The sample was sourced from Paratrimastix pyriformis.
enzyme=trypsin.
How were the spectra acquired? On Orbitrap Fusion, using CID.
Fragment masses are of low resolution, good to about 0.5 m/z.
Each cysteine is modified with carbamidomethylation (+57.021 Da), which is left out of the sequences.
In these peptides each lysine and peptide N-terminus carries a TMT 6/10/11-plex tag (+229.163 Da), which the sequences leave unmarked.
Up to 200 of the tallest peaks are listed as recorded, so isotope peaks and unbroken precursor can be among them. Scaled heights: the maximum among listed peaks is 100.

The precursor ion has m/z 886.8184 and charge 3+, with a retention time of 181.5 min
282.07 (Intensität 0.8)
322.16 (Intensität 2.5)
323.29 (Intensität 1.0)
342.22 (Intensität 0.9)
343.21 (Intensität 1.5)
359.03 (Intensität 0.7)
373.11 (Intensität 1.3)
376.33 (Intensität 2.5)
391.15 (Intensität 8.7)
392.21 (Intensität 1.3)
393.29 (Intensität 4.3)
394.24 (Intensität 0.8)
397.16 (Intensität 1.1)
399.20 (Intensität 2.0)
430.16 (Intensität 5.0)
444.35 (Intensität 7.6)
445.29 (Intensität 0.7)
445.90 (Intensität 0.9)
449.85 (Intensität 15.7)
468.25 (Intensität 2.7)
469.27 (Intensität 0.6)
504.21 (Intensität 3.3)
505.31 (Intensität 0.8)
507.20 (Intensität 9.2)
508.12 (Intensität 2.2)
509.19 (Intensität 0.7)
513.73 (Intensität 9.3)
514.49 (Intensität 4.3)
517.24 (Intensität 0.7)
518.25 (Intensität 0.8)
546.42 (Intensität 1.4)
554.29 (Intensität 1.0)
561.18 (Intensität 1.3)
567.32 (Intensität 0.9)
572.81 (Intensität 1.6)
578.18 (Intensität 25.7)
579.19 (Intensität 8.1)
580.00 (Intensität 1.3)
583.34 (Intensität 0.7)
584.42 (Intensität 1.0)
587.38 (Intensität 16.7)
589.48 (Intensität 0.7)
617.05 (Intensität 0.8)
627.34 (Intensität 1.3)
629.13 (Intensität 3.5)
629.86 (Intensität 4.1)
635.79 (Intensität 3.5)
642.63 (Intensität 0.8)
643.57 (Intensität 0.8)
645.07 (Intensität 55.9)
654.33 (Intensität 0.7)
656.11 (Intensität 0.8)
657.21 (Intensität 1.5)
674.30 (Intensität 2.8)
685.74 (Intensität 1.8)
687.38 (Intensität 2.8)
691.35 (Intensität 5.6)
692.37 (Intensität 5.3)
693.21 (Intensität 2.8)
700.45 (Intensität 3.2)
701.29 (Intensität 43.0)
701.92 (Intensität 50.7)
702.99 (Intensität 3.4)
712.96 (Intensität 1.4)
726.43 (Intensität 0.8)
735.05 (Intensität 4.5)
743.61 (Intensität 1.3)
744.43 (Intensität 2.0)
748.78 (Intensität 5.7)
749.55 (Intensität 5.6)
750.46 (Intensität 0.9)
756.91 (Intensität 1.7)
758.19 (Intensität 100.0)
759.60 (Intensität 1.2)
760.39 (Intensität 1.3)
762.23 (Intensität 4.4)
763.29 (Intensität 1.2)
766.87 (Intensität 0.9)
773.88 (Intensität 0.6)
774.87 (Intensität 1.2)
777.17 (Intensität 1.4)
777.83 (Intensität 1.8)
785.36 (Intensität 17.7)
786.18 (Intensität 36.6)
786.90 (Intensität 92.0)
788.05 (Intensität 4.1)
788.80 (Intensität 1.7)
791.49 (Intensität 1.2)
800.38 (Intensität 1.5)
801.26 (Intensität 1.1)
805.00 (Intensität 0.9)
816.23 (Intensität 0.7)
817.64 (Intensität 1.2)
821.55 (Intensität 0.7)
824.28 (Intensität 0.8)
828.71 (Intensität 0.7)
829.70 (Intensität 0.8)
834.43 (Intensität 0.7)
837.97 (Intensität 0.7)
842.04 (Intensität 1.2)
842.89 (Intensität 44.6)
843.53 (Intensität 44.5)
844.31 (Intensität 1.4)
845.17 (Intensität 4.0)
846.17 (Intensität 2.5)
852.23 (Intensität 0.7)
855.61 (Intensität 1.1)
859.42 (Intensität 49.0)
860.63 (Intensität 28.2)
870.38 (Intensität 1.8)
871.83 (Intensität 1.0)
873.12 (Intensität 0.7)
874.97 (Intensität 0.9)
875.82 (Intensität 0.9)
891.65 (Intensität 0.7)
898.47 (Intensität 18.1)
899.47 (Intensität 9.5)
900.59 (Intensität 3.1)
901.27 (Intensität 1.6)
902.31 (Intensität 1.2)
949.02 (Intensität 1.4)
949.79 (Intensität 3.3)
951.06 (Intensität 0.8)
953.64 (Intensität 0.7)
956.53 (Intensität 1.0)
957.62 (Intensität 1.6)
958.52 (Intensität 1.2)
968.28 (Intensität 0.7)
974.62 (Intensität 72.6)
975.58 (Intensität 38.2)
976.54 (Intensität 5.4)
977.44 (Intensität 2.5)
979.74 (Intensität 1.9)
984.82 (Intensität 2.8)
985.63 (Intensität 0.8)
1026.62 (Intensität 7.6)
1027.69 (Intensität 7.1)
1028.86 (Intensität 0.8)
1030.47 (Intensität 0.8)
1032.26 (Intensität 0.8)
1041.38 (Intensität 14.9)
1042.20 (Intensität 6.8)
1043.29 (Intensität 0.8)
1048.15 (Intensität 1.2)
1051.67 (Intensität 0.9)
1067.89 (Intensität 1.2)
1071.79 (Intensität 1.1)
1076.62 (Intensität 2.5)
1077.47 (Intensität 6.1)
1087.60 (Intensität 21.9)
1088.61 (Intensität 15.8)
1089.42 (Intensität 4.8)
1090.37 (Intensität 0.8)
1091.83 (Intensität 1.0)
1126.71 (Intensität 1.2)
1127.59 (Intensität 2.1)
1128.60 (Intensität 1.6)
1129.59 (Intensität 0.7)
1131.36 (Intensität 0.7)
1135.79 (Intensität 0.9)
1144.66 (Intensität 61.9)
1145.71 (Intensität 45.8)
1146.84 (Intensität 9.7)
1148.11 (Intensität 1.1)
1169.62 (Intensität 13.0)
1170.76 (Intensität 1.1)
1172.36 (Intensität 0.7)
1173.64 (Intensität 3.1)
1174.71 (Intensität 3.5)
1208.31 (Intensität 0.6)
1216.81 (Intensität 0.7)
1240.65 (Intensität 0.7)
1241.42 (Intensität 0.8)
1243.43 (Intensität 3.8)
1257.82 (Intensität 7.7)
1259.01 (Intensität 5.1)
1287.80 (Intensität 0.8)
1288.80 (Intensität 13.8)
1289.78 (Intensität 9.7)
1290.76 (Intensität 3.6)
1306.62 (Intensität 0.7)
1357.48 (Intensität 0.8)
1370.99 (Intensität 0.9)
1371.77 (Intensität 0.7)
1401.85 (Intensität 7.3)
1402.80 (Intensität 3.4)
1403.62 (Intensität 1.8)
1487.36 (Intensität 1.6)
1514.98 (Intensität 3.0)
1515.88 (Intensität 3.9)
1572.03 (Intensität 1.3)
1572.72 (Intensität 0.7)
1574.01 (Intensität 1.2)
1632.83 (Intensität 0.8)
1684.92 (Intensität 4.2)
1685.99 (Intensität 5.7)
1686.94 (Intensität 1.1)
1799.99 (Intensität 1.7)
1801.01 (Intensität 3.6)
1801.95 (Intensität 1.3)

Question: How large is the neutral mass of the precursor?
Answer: Multiplying (m/z − 1.00728) by 3 gives a neutral mass of 2657.433 Da.

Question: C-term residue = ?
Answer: Arginine [R].

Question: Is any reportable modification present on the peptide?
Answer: No, there is none to report.

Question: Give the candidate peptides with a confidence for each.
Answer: LTPDEIQFDLIGIDPAIANAFR (prob. 99%)

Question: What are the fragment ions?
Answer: y2+ 322.16, y3+ 393.29, y3+ M+1 394.24, b2+ 444.35, b2+ M+1 445.29, b6++ 449.85, y4+ 507.20, y4+ M+1 508.12, b7++ 513.73, y5+ 578.18, y5+ M+1 579.19, b8++ 587.38, b9++ 645.07, y6-NH3+ 674.30, y6+ 691.35, b10++ 701.29, y7-H2O+ 744.43, b11++ 758.19, y7+ 762.23, y7+ M+1 763.29, b5+ 785.36, b12++ 786.90, b13++ 842.89, y8+ 859.42, b6+ 898.47, b6+ M+1 899.47, y9+ 974.62, y9+ M+1 975.58, b7+ 1026.62, b17++ 1041.38, b18++ 1076.62, y10+ 1087.60, y10+ M+1 1088.61, y11-NH3+ 1127.59, y11-NH3+ M+1 1128.60, y11+ 1144.66, y11+ M+1 1145.71, b20++ 1169.62, b8+ 1173.64, y12+ 1257.82, y12+ M+1 1259.01, b9+ 1288.80, b9+ M+1 1289.78, b10+ 1401.85, b10+ M+1 1402.80, b11+ 1514.98, b13+ 1684.92

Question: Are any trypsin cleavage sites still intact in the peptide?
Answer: It has none.